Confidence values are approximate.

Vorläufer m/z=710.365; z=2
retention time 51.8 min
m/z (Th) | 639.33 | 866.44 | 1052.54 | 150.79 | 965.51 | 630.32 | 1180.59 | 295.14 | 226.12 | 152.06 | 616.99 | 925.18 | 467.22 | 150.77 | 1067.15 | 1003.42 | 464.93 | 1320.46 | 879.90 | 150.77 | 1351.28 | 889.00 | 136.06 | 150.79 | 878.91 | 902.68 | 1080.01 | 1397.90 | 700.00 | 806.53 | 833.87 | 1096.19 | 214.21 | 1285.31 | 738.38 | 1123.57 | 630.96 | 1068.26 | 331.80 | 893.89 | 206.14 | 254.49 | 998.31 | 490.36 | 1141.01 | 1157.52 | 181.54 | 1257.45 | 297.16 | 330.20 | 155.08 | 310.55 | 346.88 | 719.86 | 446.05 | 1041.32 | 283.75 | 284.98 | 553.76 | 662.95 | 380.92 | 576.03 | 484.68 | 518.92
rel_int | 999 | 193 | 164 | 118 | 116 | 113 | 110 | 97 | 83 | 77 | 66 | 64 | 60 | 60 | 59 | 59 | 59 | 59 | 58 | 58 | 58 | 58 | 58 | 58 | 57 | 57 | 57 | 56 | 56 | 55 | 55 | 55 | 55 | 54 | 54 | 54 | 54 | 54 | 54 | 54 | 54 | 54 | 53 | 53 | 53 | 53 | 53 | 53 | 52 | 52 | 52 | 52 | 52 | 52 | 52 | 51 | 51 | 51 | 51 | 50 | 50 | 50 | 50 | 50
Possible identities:
  AAPGASVQVYETAR	99%
Chemical formula: C61H98N18O21 | Calculated monoisotopic mass: 1418.7154 Da | Source protein: FAD-binding domain-containing protein (CHLRE_02g096250v5, A0A2K3E1Z1) | Location: 36-49 | Protein's organism: Chlamydomonas reinhardtii | Observed mass: 1418.715 Da | Residues whose order the peaks leave open: V9-R14
Peak identities: 226.12: int(APG) | 297.16: b4 | 630.32: y12-H2O(2+) | 639.33: y12(2+) | 738.38: y6 | 866.44: y7 | 965.51: y8 | 1052.54: y9 | 1123.57: y10 | 1180.59: y11

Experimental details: Organism of origin: Chlamydomonas reinhardtii. Sample details: material: soluble secretome of mating gametes; extract: SDS-PAGE gel slice, tryptic digest. The peptides come from proteins digested with trypsin. Acquired on Orbitrap Fusion.